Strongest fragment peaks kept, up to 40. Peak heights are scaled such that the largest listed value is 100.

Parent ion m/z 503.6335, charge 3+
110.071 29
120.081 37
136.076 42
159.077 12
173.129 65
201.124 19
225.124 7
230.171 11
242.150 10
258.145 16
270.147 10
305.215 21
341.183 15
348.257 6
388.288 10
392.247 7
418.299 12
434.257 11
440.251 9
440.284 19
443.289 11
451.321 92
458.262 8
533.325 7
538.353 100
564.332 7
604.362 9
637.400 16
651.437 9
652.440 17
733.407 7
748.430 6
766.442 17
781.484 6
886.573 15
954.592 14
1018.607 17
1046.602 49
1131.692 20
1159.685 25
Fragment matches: y1+ (451.321), y2+ (538.353), y3+ (651.437), b2+ (201.124), b5+ (458.262), b3-H2O+ (270.147), b4-H2O+ (341.183), b5-H2O+ (440.251), a2+ (173.129), int. SAV (258.145), cleaved tag (305.215)
Proposed sequence: SLSAVLSAELSK[+304.2071]
Confidence: probable
Mods: a TMTpro tag on K12; Molecular formula: C60[13C]7H118N14[15N]2O22; Calculated monoisotopic mass: 1507.8782 Da; Precursor mass error: +0.3 ppm; Intensity explained: 44%; Protein: Reticulon-4 (Rtn4, Q9JK11); Location: 962-973; Observed mass: 1507.879 Da; Order not fixed by the main ion series: S1-L2, S3-V5, L6-E9

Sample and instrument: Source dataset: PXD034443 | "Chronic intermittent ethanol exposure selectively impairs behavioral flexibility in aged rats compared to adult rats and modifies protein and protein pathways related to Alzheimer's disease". The sample material stems from Rattus norvegicus. Experimental condition: material: hippocampus; time: young adult (8 weeks old at start); tmt mix: ethanol gavage and water gavage rats; fraction: 2. Digestion protease: trypsin. Measurements were performed with Q Exactive HF as the instrument.